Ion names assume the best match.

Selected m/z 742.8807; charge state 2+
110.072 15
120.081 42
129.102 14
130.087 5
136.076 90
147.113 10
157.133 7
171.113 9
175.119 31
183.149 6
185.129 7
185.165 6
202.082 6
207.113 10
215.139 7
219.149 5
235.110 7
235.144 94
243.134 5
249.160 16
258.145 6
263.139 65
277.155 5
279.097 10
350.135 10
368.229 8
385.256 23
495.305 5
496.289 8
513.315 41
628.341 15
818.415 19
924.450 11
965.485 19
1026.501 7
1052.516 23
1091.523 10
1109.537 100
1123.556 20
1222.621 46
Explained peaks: 120.081 Imm-F, 136.076 Imm-Y, 171.113 int. IG, 175.119 y1, 207.113 int. SF-CO, 235.110 int. SF, 235.144 a2, 249.160 int. YI-CO, 258.145 int. IGS, 263.139 b2, 277.155 int. YI, 368.229 y3-NH3, 385.256 y3, 495.305 y4-H2O, 496.289 y4-NH3, 513.315 y4, 628.341 y5, 818.415 y6, 965.485 y7, 1052.516 y8, 1091.523 y9-H2O, 1109.537 y9, 1222.621 y10
Candidate: VYIGSFW(+3.99)DQPLR
Probability correct: 90%
Competing matches: none close
Modified residues: oxidation to kynurenine on W7
Formula: C70H101N17O19
Monoisotopic mass: 1483.7460 Da
Matched intensity: 82%
Bond coverage: 9 of 11
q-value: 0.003
Precursor neutral mass: 1483.747 Da
Residues whose order the peaks leave open: V1-Y2, P10-L11

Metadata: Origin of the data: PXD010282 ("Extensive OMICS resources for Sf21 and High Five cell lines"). The study covers Spodoptera frugiperda and Trichoplusia ni. The digest was prepared with trypsin. Fragment peaks have been charge-reduced to 1+ wherever their charge could be determined.